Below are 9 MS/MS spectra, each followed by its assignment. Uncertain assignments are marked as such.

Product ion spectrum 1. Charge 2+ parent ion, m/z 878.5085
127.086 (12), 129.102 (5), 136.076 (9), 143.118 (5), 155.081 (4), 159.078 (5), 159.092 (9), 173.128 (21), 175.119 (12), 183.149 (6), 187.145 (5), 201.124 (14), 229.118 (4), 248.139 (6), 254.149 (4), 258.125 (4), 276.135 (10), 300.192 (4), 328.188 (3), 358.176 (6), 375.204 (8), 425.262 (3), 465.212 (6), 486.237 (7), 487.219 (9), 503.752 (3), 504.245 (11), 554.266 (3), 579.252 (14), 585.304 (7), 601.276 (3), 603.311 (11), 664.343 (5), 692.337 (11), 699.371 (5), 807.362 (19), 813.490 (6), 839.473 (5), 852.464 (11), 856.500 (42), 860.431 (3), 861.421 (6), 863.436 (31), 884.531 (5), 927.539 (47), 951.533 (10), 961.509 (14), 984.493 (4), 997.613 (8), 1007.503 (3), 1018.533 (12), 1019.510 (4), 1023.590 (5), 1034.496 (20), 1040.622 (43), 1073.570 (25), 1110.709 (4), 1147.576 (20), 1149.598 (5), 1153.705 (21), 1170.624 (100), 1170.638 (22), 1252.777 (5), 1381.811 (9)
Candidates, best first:
1. QFVEVIIAPK(+43.01)ISAAAR [0.80]
2. other [0.20]
Peak identities: 175.12 is y1; 856.50 is y8; 927.54 is y9; 1040.62 is y10; 1153.71 is y11; 1252.78 is y12; 1381.81 is y13; 276.14 is b2; 375.20 is b3; 504.25 is b4; 603.31 is b5; 839.47 is y8-NH3; 1023.59 is y10-NH3; 258.13 is b2-H2O; 358.18 is b3-NH3; 486.24 is b4-H2O; 487.22 is b4-NH3; 585.30 is b5-H2O; 699.37 is b6-NH3; 248.14 is a2; 328.19 is int(VEV)

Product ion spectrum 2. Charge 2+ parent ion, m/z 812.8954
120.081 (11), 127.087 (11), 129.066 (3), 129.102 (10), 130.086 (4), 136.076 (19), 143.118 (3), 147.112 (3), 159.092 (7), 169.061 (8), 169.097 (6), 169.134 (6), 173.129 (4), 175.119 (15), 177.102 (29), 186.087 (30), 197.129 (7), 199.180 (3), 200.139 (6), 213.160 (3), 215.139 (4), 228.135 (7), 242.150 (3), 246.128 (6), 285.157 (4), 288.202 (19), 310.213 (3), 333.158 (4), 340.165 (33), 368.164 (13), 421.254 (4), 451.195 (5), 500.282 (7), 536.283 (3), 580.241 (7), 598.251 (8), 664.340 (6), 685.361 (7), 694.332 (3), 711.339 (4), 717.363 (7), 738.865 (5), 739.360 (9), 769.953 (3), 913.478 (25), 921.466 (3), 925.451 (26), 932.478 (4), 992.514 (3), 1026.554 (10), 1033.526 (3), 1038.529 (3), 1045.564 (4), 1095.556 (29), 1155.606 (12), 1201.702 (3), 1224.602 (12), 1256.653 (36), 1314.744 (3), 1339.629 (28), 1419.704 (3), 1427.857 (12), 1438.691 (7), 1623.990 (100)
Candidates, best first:
1. GQVDEGINFQDFVR selected as M+1 [0.99]
Formula: C71H106N20O24 | Bonds covered: 10 of 13 | Source protein: Methyl-accepting chemotaxis protein McpA (mcpA, Q9I6V2) | Residues: 139-152 | Order not shown by the fragments: G1-Q2, N8-F9, F12-V13
Peak identities: 175.12 is y1; 421.25 is y3; 536.28 is y4; 664.34 is y5; 925.45 is y7; 1038.53 is y8; 1095.56 is y9; 1224.60 is y10; 1339.63 is y11; 1438.69 is y12; 186.09 is b2; 285.16 is b3; 711.34 is y12-NH3 2+; 169.06 is b2-NH3; 120.08 is imm. F

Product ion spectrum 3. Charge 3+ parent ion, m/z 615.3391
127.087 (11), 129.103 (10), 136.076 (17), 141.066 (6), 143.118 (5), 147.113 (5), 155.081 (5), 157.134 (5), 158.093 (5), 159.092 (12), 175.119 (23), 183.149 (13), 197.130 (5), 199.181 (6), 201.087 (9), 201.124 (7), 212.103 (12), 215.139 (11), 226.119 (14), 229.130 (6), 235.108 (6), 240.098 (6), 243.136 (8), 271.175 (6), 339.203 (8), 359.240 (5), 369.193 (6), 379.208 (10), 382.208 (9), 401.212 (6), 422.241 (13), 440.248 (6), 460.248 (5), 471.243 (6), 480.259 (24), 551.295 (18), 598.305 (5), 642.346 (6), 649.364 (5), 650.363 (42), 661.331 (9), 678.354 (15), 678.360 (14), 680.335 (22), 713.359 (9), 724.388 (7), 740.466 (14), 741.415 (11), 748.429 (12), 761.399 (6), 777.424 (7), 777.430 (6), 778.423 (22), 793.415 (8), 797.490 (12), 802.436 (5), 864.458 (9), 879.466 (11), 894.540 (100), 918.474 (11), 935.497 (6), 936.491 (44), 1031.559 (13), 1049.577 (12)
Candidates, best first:
1. (+57.02)-QAPQLTVLGTQGLTGFR [0.70]
2. other [0.30]
Peak identities: 175.12 is y1; 379.21 is y3; 480.26 is y4; 650.36 is y6; 778.42 is y7; 879.47 is y8; 936.49 is y9; 1049.58 is y10; 761.40 is y7-NH3; 918.47 is y9-H2O; 1031.56 is y10-H2O; 240.10 is b2-NH3; 678.35 is b6-H2O; 777.42 is b7-H2O; 158.09 is a1; 229.13 is a2; 339.20 is int(PQL); 440.25 is int(PQLT)

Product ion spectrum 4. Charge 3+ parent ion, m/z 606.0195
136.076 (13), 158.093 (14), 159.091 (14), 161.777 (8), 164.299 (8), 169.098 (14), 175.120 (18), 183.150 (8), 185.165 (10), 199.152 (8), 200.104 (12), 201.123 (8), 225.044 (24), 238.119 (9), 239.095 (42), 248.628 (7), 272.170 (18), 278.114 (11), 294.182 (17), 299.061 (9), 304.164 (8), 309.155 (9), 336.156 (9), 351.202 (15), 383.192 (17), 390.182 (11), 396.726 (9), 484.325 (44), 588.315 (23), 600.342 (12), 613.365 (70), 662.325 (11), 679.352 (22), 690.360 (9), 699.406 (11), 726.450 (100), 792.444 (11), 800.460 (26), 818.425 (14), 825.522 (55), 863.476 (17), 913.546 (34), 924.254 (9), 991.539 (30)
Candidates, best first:
1. AHLGK(+43.01)ELAQVLEVLPR [0.85]
2. other [0.15]
Formula: C81H138N24O23 | Bonds covered: 9 of 15 | Source protein: NAD-specific glutamate dehydrogenase (gdhB, Q9HZE0) | Residues: 364-379 | Order not shown by the fragments: A1-E6, V13-L14
Peak identities: 175.12 is y1; 272.17 is y2; 484.33 is y4; 613.37 is y5; 726.45 is y6; 825.52 is y7; 679.35 is b6; 792.44 is b7; 396.73 is b7 2+; 863.48 is b8; 991.54 is b9; 158.09 is y1-NH3; 662.33 is b6-NH3; 600.34 is precursor-NH3 3+; 200.10 is int(AQ)

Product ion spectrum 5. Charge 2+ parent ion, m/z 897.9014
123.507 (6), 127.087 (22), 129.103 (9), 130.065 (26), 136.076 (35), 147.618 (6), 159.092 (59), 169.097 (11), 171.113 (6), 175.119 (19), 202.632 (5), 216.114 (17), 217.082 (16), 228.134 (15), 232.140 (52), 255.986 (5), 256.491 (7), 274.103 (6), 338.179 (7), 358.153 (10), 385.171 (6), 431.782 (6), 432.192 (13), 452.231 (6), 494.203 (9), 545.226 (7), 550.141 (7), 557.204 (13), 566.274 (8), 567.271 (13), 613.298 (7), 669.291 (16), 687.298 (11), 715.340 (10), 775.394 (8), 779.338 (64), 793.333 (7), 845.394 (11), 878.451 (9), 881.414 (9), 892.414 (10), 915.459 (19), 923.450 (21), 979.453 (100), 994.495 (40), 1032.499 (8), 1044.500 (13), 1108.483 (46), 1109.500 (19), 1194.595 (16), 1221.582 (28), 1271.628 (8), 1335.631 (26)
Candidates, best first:
1. SEGWNLESLGLDM(+15.99)N(+0.98)GR [0.99]
Formula: C74H115N21O29S | Bonds covered: 11 of 15 | Source protein: Dihydrolipoyl dehydrogenase (lpdV, Q9I1L9) | Residues: 276-291 | Order not shown by the fragments: S1-E2, G10-D12, M13-N14
Peak identities: 175.12 is y1; 232.14 is y2; 494.20 is y4; 779.34 is y7; 892.41 is y8; 979.45 is y9; 1108.48 is y10; 1221.58 is y11; 1335.63 is y12; 217.08 is b2; 274.10 is b3; 715.34 is y7-CH4SO; 915.46 is y9-CH4SO; 1044.50 is y10-CH4SO; 1271.63 is y12-CH4SO; 845.39 is y15-H2O 2+; 557.20 is b5-NH3; 669.29 is b6-H2O; 171.11 is int(LG); 228.13 is int(NL); 358.15 is int(GWN); 159.09 is imm. W

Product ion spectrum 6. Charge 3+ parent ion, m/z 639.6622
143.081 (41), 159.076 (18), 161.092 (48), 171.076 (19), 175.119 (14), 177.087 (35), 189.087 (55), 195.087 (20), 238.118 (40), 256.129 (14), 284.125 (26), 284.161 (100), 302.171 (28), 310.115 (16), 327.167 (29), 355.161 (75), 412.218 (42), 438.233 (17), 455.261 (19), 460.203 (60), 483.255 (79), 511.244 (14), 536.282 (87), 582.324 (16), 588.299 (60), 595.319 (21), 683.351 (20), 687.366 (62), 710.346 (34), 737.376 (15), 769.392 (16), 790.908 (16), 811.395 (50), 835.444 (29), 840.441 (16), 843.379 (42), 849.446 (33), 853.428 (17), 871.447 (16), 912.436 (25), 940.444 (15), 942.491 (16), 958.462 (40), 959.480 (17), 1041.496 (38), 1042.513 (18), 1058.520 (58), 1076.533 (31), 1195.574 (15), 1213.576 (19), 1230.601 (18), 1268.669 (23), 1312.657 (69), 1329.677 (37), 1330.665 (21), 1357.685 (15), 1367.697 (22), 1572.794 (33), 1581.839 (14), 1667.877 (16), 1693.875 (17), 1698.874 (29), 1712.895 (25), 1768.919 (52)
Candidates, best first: no reliable match

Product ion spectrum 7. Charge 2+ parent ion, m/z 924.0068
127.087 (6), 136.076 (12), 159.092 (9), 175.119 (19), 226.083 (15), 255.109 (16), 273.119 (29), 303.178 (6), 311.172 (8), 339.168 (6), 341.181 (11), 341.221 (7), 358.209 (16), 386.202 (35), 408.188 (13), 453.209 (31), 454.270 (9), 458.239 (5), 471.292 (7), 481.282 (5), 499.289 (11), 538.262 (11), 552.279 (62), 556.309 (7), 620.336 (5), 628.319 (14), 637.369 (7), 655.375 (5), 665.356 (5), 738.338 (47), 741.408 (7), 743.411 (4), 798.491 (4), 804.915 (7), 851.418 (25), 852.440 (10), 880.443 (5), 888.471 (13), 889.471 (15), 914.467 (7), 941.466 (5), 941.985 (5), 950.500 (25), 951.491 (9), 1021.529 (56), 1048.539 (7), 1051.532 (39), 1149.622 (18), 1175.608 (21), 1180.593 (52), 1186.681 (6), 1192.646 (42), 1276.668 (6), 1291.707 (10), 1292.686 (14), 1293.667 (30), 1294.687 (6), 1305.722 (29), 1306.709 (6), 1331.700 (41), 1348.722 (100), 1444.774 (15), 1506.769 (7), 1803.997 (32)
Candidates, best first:
1. GTNLLGVK(+43.01)AVIAESFER [0.90]
Formula: C81H135N23O26 | Bonds covered: 11 of 16 | Source protein: Aconitate hydratase A (acnA, Q9I3F5) | Residues: 803-819 | Order not shown by the fragments: G1-N3, A12-E13, S14-E16
Peak identities: 175.12 is y1; 538.26 is y4; 738.34 is y6; 851.42 is y7; 950.50 is y8; 1021.53 is y9; 1192.65 is y10; 1291.71 is y11; 1348.72 is y12; 273.12 is b3; 386.20 is b4; 499.29 is b5; 556.31 is b6; 655.38 is b7; 1175.61 is y10-NH3; 1331.70 is y12-NH3; 1444.77 is y13-NH3; 255.11 is b3-H2O; 481.28 is b5-H2O; 637.37 is b7-H2O; 358.21 is a4; 471.29 is a5; 341.22 is int(NLL)

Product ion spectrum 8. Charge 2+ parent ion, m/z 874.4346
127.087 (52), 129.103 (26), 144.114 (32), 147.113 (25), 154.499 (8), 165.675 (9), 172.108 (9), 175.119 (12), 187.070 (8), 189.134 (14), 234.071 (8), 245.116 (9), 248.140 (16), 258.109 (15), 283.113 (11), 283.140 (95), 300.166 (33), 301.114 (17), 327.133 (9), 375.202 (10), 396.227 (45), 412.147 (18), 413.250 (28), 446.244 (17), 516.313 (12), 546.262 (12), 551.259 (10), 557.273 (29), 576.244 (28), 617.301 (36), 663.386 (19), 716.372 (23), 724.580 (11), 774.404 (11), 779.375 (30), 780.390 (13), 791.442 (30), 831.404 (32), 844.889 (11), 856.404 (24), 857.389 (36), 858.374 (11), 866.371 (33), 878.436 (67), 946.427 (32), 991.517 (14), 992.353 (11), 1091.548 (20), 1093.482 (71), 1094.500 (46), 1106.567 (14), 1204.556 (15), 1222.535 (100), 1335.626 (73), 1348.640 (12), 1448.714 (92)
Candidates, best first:
1. K(+43.01)QLLEFDDVANEQR [0.85]
2. other [0.15]
Formula: C74H118N22O27 | Bonds covered: 10 of 13 | Source protein: Protein translocase subunit SecA (secA, Q9LCT3) | Residues: 643-656 | Order not shown by the fragments: K1-Q2, N11-Q13
Peak identities: 175.12 is y1; 546.26 is y4; 617.30 is y5; 716.37 is y6; 831.40 is y7; 946.43 is y8; 1093.48 is y9; 1222.54 is y10; 1335.63 is y11; 1448.71 is y12; 300.17 is b2; 413.25 is b3; 283.14 is b2-NH3; 396.23 is b3-NH3; 557.27 is b9-H2O 2+; 144.11 is a1; 258.11 is int(EQ)

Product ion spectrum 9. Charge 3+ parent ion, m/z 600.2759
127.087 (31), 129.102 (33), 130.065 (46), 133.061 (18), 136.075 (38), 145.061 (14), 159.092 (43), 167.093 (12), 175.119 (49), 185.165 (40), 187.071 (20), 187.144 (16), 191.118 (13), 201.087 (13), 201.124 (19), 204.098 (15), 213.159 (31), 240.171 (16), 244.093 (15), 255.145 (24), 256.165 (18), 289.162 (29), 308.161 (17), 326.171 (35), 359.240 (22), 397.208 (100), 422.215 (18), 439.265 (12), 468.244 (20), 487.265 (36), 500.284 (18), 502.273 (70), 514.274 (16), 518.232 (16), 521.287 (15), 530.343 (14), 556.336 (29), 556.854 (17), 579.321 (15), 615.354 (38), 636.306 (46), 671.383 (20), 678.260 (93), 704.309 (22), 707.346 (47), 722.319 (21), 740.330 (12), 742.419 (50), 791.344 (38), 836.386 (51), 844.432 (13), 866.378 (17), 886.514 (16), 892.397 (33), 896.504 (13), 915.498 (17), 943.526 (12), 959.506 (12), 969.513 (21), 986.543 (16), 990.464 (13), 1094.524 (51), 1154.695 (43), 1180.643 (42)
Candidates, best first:
1. H(+57.02)AGVVDAEATIC(+57.02)NDNR [0.55]
2. (+57.02)-HAGVVDAEATIC(+57.02)NDNR [0.15]
3. other [0.30]
Too few site-determining ions to place the modification firmly.
Peak identities (top candidate): 175.12 is y1; 289.16 is y2; 518.23 is y4; 678.26 is y5; 791.34 is y6; 892.40 is y7; 422.22 is b4; 521.29 is b5; 636.31 is b6; 707.35 is b7; 836.39 is b8; 990.46 is b10-H2O; 167.09 is a1; 256.17 is int(GVV)

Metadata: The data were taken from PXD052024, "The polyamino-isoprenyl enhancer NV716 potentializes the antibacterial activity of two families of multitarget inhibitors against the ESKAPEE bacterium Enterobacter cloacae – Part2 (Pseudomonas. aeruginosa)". The sample under study is from Pseudomonas aeruginosa BWHPSA046. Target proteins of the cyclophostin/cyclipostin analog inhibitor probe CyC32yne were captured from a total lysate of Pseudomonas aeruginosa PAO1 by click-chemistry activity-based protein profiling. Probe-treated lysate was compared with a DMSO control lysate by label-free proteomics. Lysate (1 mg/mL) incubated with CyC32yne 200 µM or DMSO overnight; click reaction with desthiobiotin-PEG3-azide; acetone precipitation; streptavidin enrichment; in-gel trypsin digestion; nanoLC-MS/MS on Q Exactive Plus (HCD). Enzyme: trypsin. What were the spectra measured on? Q Exactive Plus. The peak lists were processed by MaxQuant, which moves fragments of known charge to their 1+ m/z.